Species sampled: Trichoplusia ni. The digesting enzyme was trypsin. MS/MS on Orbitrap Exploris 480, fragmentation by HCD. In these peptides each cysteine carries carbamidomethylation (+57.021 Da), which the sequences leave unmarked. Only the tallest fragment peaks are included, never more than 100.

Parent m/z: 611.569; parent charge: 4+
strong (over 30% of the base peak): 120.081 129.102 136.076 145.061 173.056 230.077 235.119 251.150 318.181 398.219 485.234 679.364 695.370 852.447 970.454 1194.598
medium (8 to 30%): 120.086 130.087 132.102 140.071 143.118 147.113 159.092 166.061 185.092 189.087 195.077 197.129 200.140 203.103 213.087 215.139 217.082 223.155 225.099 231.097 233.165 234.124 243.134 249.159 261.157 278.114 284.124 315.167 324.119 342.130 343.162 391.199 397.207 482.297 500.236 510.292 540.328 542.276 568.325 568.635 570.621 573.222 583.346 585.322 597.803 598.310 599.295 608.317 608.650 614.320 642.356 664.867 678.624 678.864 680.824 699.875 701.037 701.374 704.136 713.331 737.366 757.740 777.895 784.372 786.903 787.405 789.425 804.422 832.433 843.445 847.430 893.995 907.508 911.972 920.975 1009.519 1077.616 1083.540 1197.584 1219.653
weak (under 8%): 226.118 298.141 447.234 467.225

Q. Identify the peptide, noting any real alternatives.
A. [+43.0058]-EGLFIHPGELLPHQHPIHSEL (confidence 90%)

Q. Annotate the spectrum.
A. 120.081 [immonium F], 132.102 [y1], 145.061 [a1], 173.056 [b1], 230.077 [b2], 243.134 [y2-H2O], 284.124 [int PGE], 315.167 [a3], 318.181 [int GLF], 343.162 [b3], 397.207 [int PGEL], 398.219 [int FIH], 467.225 [y4-H2O], 485.234 [y4], 500.236 [int PHQH], 510.292 [int PGELL], 568.635 [y15+++], 597.803 [y10++], 598.310 [y10++ M+1], 614.320 [y16+++], 695.370 [y6], 701.037 [y18+++], 701.374 [y18+++ M+1], 757.740 [y20+++], 832.433 [y7], 843.445 [y15-H2O++], 852.447 [y15++], 911.972 [y16-H2O++], 920.975 [y16++], 1083.540 [b19-NH3++], 1194.598 [y10]

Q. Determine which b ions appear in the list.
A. b1, b2 and b3.